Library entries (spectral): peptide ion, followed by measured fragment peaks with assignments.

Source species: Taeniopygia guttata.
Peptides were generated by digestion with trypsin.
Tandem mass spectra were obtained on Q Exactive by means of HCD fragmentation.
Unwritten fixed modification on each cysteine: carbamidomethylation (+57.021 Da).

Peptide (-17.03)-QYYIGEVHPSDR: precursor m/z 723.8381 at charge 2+
* 100.076; 17
* 101.071; 53 = Q immonium
* 110.072; 396 = H immonium
* 112.087; 15 = R-NH3 immonium
* 119.049; 17
* 120.081; 78
* 128.082; 17
* 129.102; 167
* 130.087; 31
* 131.119; 18
* 136.064; 33
* 136.076; 1000 = Y immonium
* 143.118; 19 = internal IG-CO
* 147.113; 76
* 155.119; 24
* 158.092; 17 = y1-NH3
* 166.062; 18
* 171.113; 58 = internal IG
* 175.119; 336 = y1
* 186.126; 17
* 187.071; 28 = internal GE
* 205.594; 16
* 212.103; 57
* 214.120; 24
* 219.113; 17
* 235.120; 32 = internal HP
* 237.124; 24
* 247.107; 22 = a2
* 249.160; 105
* 256.129; 20
* 290.146; 17 = y2
* 300.155; 74 = internal IGE
* 301.780; 15
* 317.149; 18
* 377.178; 23 = y3
* 402.248; 18
* 410.167; 58 = a3
* 423.197; 27 = internal GEVH
* 437.180; 18 = internal HPSD
* 438.166; 234 = b3
* 448.720; 17
* 449.216; 18
* 457.206; 17 = y4-NH3
* 471.293; 52
* 474.153; 18
* 474.231; 735 = y4
* 480.206; 14
* 523.254; 136 = a4
* 551.251; 155 = b4
* 593.285; 20 = y5-H2O
* 608.272; 129 = b5
* 611.289; 363 = y5
* 661.326; 25
* 692.360; 24
* 710.362; 190 = y6
* 711.352; 23
* 737.317; 59 = b6
* 839.395; 72 = y7
* 878.403; 18
* 879.405; 25
* 896.422; 588 = y8
* 973.438; 32 = b8
* 974.456; 22
* 1009.506; 80 = y9
Assignment confidence: 99%

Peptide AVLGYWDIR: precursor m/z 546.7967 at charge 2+
* 82.752; 13
* 84.045; 99
* 84.081; 126
* 86.097; 1000 = L/I immonium
* 87.056; 39
* 88.040; 23 = D immonium
* 100.076; 42
* 101.071; 22
* 102.055; 61
* 110.072; 82
* 112.087; 21 = R-NH3 immonium
* 114.092; 175
* 115.050; 13
* 120.081; 143
* 127.050; 13
* 128.082; 13
* 128.107; 14
* 129.066; 19
* 129.103; 82
* 130.086; 51
* 136.076; 140 = Y immonium
* 143.118; 330 = a2
* 147.113; 78
* 152.070; 13
* 155.046; 16
* 155.081; 41
* 158.093; 17 = y1-NH3
* 159.091; 22 = W immonium
* 171.076; 17
* 171.113; 250 = b2
* 172.071; 41
* 175.119; 118 = y1
* 183.113; 14
* 185.165; 50 = internal VL-CO
* 199.180; 126
* 201.123; 17
* 213.127; 11
* 213.159; 23 = internal VL
* 216.098; 15
* 227.175; 155
* 228.172; 13
* 233.164; 16
* 240.098; 14
* 255.171; 38
* 261.152; 12
* 276.170; 12
* 288.203; 188 = y2
* 302.114; 17 = internal WD
* 403.230; 60 = y3
* 423.234; 19
* 503.287; 11
* 516.314; 14
* 589.303; 46
* 590.317; 17
* 650.351; 17
* 663.378; 17
* 737.382; 18
* 752.369; 20 = y5
* 809.391; 172 = y6
* 823.457; 11
* 838.424; 63
* 922.478; 120 = y7
* 923.470; 46
* 1129.632; 13
Assignment confidence: 99%

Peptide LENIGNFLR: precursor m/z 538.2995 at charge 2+
* 83.074; 11
* 84.045; 27 = E-H2O immonium
* 84.081; 12
* 86.097; 1000 = L/I immonium
* 87.056; 102 = N immonium
* 88.040; 27
* 102.055; 89 = E immonium
* 110.072; 47
* 112.112; 13
* 120.081; 16 = F immonium
* 143.118; 12
* 172.072; 11 = internal GN
* 175.119; 125 = y1
* 183.113; 28
* 197.129; 29
* 200.139; 133 = internal NI-CO
* 208.805; 11
* 211.180; 14
* 215.139; 403 = a2
* 226.082; 25 = internal EN-H2O
* 228.136; 24 = internal NI
* 243.134; 272 = b2
* 244.093; 43 = internal EN
* 271.178; 14 = y2-NH3
* 288.203; 38 = y2
* 294.142; 10
* 319.138; 11 = internal GNF
* 339.165; 11 = b3-H2O
* 357.177; 157 = b3
* 435.272; 28 = y3
* 532.285; 12 = y4-NH3
* 549.313; 39 = y4
* 589.314; 12 = y5-NH3
* 606.336; 419 = y5
* 606.446; 16
* 719.417; 100 = y6
* 729.398; 29
* 816.433; 35 = y7-NH3
* 833.288; 11
* 833.462; 336 = y7
* 838.432; 10
* 945.475; 32 = y8-NH3
* 962.499; 85 = y8
* 973.473; 40
Assignment confidence: 99%